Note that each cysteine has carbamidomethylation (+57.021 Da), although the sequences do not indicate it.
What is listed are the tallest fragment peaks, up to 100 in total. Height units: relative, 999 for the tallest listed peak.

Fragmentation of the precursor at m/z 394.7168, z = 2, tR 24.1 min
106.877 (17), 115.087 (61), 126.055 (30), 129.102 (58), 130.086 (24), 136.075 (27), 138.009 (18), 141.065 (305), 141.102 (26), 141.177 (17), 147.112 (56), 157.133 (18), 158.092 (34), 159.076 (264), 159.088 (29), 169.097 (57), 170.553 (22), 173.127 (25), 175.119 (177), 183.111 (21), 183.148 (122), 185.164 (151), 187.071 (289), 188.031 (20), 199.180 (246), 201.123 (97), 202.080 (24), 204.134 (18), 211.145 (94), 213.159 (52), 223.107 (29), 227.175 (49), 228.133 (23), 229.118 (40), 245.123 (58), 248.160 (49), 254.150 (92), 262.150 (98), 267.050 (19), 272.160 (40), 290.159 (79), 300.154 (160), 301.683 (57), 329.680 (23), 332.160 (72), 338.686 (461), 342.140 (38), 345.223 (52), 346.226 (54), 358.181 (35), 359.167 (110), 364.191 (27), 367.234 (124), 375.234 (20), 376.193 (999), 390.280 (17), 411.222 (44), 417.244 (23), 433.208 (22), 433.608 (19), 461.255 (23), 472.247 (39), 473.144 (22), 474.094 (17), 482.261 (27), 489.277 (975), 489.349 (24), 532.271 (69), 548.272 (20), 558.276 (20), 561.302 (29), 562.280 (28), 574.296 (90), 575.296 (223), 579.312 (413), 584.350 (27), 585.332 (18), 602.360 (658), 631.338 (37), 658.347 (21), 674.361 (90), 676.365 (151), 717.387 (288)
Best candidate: ADLINSR 99%
Mods: none
Formula: C32H57N11O12
Calculated mass: 787.4188 Da
Mass error: +0.3 ppm
Matched intensity: 56%
Order not shown by the fragments: none
Ions assigned: 158.09 -> y1-17, 159.08 -> a2, 175.12 -> y1, 187.07 -> b2, 199.18 -> internal LI-28, 201.12 -> internal DL-28, 202.08 -> internal NS, 227.18 -> internal LI, 228.13 -> internal IN, 229.12 -> internal DL, 245.12 -> y2-17, 262.15 -> y2, 272.16 -> a3, 300.15 -> b3, 301.68 -> y5(2+), 358.18 -> y3-18, 359.17 -> y3-17, 376.19 -> y3, 472.25 -> y4-17, 489.28 -> y4, 584.35 -> y5-18, 585.33 -> y5-17, 602.36 -> y5, 717.39 -> y6

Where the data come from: Taxon: Marchantia polymorpha. Digested with trypsin. The spectra come from Q Exactive Plus, and fragmentation was by HCD.